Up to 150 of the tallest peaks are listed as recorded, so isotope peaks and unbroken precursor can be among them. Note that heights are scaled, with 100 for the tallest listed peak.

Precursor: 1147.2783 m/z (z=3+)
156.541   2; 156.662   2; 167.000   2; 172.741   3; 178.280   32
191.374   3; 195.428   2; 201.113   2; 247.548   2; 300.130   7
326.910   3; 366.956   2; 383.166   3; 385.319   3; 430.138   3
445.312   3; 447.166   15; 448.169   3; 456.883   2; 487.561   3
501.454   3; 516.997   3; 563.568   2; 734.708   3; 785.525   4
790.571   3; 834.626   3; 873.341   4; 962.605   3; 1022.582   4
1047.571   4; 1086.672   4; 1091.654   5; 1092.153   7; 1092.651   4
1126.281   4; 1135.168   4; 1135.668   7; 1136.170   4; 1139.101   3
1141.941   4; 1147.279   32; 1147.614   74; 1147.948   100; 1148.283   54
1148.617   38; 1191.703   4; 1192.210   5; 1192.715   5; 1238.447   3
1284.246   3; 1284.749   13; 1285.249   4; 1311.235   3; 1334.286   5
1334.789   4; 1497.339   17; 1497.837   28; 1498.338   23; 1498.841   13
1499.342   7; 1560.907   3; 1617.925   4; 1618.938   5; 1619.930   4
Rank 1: GNQM[Oxidation]PDDVNALSPQIIIGAQYIQTAGVALGLKK
Assignment confidence: possible
Not ruled out: GNQM[Oxidation]PDDVNALSPQIIIGAQYIQTAGVALGIKK [possible]
Precursor neutral mass: 3438.813 Da
Fragment matches for the leading candidate: 445.312 = y4+; 785.525 = y8+; 1560.907 = y15+; 1617.925 = y16+; 1091.654 = y21++; 1135.168 = y22++; 1191.703 = y23++; 1284.246 = y25++; 1497.339 = y29++; 1047.571 = y30+++; 300.130 = b3+; 447.166 = b4+; 873.341 = b8+; 383.166 = b4-CH4SO+; 430.138 = b4-NH3+; 1147.279 = prec+++; 448.169 = b4+ iso1; 1092.153 = y21++ iso1; 1092.651 = y21++ iso2; 1135.668 = y22++ iso1; 1136.170 = y22++ iso2; 1147.614 = prec+++ iso1; 1147.948 = prec+++ iso2; 1148.283 = prec+++ iso3; 1192.210 = y23++ iso1; 1192.715 = y23++ iso2; 1497.837 = y29++ iso1; 1498.338 = y29++ iso2; 1498.841 = y29++ iso3; 1618.938 = y16+ iso1; 1619.930 = y16+ iso2

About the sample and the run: Species: Bacillus subtilis subsp. subtilis str. 168. Sample details: strain: 168; material: cells, soluble proteome; treatment: in-cell crosslinking with DSSO; extract: crosslinked peptides enriched by cation exchange and size exclusion chromatography. Digestion: trypsin. Measurements were performed with Orbitrap Fusion Lumos as the instrument.